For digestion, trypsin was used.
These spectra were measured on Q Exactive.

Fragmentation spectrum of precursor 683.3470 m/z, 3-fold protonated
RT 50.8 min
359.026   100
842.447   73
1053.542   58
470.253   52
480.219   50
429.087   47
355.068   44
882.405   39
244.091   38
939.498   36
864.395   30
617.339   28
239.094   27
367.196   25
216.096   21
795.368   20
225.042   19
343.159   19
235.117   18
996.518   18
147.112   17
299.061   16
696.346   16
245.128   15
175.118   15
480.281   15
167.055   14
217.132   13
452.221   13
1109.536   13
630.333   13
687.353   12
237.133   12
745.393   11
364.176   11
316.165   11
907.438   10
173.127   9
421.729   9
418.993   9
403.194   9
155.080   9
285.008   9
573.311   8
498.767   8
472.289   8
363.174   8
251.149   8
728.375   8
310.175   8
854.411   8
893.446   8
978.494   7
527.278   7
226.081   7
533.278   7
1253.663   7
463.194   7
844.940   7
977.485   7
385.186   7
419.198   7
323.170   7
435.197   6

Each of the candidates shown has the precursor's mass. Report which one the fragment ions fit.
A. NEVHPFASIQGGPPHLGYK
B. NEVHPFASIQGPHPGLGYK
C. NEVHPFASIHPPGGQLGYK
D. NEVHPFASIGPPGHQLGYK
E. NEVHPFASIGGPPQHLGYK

Candidate E: NEVHPFASIGGPPQHLGYK. Ion types: b and y; matched: 13 for A, 12 for B, 12 for C, 15 for D and 21 for E.

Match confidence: firm, 99%
Fragment assignments: 147.112 y1, 310.175 y2, 367.196 y3, 480.281 y4, 617.339 y5, 745.393 y6, 842.447 y7, 421.729 y7^2+, 939.498 y8, 470.253 y8^2+, 996.518 y9, 498.767 y9^2+, 1053.542 y10, 527.278 y10^2+, 1253.663 y12, 244.091 b2, 343.159 b3, 480.219 b4, 795.368 b7, 882.405 b8, 1109.536 b11, 728.375 y6-NH3, 844.940 y16-NH3^2+, 226.081 b2-H2O, 463.194 b4-NH3, 864.395 b8-H2O, 977.485 b9-H2O, 216.096 a2, 452.221 a4, 854.411 a8, 155.080 int GP, 217.132 int PF-CO, 235.117 int HP, 237.133 int VH, 245.128 int PF, 251.149 int HL, 316.165 int PFA, 323.170 int PPQ, 363.174 int PQH, 403.194 int PFAS, 533.278 int PQHLG, 573.311 int PPQHL, 630.333 int PPQHLG, 696.346 int PQHLGY, 978.494 b9-H2O 13C